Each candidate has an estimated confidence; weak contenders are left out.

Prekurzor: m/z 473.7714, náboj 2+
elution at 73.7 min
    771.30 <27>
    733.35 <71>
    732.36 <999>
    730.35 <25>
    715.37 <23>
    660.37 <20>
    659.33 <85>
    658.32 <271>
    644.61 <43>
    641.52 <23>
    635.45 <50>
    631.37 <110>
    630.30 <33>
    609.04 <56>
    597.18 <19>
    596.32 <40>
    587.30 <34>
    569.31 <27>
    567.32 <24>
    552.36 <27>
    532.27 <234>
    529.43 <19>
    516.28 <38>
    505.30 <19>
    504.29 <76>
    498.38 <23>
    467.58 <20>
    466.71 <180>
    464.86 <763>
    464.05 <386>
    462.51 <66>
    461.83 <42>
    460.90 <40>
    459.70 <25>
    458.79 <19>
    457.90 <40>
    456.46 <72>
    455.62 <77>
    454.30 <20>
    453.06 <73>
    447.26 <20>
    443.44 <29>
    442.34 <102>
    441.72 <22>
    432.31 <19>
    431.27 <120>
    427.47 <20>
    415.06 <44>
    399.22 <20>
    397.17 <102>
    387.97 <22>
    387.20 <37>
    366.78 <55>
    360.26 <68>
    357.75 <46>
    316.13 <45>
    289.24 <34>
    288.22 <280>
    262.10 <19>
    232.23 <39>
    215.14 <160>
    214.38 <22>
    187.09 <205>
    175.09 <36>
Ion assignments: 175.09 = y1 +R | 232.23 = y2 +G | 360.26 = y3 +Q | 431.27 = y4 +A | 532.27 = y5 +T | 631.37 = y6 +V | 732.36 = y7 +T | 215.14 = b2 +TI | 516.28 = b5 +TVT | 587.30 = b6 +A | 397.17 = b4-H2O | 498.38 = b5-H2O | 569.31 = b6-H2O | 187.09 = a2 | 288.22 = a3 | 464.86 = prec-H2O 2+ | 432.31 = y4 iso1 | 733.35 = y7 iso1
Candidates, best first: {"TITVTAQGR": "confident"}
Modifications: none
Error: +4.1 ppm
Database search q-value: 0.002
From protein: Pectinesterase (KIW84_076415, A0A9D4VXS1)
Residues: 375-383
Protein's organism: Pisum sativum
Neutral mass: 945.528 Da
Residues whose order the peaks leave open: T1-I2

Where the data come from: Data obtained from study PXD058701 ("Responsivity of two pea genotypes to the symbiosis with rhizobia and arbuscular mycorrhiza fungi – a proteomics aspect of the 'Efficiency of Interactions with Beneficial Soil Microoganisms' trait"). The sample derives from Lathyrus oleraceus. Protease: trypsin. Instrument = LTQ Orbitrap; fragmentation = CID. MS2 resolution: low (0.5 m/z tolerance).